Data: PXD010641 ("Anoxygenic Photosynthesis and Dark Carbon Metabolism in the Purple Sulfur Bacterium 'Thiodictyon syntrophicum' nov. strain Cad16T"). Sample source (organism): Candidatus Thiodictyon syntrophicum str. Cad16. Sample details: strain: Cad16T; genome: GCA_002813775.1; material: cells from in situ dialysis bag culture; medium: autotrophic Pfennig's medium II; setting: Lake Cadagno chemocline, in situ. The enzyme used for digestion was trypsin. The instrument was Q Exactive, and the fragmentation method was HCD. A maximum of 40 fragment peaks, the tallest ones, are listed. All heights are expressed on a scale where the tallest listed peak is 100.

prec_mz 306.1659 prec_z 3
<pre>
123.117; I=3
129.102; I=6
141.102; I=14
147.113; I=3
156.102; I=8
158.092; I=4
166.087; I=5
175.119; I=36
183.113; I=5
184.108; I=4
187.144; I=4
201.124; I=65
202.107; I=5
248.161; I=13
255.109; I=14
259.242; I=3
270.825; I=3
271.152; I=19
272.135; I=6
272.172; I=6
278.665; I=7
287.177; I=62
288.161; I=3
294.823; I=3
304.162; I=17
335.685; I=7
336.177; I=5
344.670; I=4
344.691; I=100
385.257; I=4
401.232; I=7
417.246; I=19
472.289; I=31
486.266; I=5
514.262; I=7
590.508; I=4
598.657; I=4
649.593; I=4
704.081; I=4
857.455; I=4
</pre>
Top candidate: DLDRLER (prob. 0.99)
Mods: none
Elemental formula: C37H65N13O14
Calculated mass: 915.4774 Da
Precursor error: -1.7 ppm
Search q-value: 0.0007
From protein: Alpha-1,4 glucan phosphorylase (THSYN_07805, A0A2K8U5L3)
Location: 516-522
Residues the ladder does not order: none
Peak identities: 175.119 -> y1 | 304.162 -> y2 | 417.246 -> y3 | 287.177 -> y4++ | 344.691 -> y5++ | 401.232 -> y6++ | 158.092 -> y1-NH3 | 278.665 -> y4-NH3++ | 335.685 -> y5-H2O++ | 336.177 -> y5-NH3++ | 201.124 -> a2 | 272.135 -> int. DR | 514.262 -> int. DRLE